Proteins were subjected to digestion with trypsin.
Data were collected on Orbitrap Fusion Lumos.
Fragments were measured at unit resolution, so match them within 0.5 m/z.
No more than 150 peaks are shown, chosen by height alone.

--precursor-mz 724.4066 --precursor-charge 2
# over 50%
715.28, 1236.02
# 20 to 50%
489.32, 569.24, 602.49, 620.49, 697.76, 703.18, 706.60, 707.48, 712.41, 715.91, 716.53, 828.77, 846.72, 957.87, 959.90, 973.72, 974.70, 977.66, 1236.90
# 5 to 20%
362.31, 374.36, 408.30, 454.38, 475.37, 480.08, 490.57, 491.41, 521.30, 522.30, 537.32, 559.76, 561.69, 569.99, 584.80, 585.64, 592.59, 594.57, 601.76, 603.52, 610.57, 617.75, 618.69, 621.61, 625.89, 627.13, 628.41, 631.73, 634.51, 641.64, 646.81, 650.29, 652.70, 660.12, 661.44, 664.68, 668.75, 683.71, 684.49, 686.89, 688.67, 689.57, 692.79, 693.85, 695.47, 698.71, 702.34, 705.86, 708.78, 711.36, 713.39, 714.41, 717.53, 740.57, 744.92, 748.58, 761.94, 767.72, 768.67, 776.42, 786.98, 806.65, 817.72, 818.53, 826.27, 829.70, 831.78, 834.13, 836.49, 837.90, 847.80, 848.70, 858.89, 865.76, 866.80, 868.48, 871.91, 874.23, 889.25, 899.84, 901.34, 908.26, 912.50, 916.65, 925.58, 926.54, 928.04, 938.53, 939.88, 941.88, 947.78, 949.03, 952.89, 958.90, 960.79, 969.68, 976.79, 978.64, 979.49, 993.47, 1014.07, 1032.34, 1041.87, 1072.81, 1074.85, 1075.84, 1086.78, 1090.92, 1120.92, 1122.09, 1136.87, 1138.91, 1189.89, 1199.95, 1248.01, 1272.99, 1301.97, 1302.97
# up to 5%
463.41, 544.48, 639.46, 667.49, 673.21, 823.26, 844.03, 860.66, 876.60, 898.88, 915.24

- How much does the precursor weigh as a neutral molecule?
  1446.799 Da, which is the difference m/z − 1.00728 multiplied by 2.

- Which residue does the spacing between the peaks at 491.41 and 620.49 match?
  Between the peaks lies a gap of 129.08, matching glutamate (E), for which the residue mass is 129.04.

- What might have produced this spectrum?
  IVDYEILLDNIK (99%)

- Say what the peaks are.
  374.36: y_3+; 489.32: y_4+; 602.49: y_5+; 828.77: y_7+; 957.87: y_8+; 1120.92: y_9+; 1236.02: y_10+; 491.41: b_4+; 620.49: b_5+; 846.72: b_7+; 959.90: b_8+; 1074.85: b_9+; 1301.97: b_11+; 939.88: y_8-H2O+; 463.41: a_4+; 592.59: a_5+; 603.52: y_5+ iso1; 621.61: b_5+ iso1; 829.70: y_7+ iso1; 847.80: b_7+ iso1; 958.90: y_8+ iso1; 960.79: b_8+ iso1; 1075.84: b_9+ iso1; 1122.09: y_9+ iso1; 1236.90: y_10+ iso1; 1302.97: b_11+ iso1

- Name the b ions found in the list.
  b4, b5, b7, b8, b9 and b11.

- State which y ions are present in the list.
  y3, y4, y5, y7, y8, y9 and y10.

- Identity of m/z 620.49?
  What appears at m/z 620.49 is b_5+, namely the first 5 residues (IVDYE), charge 1+.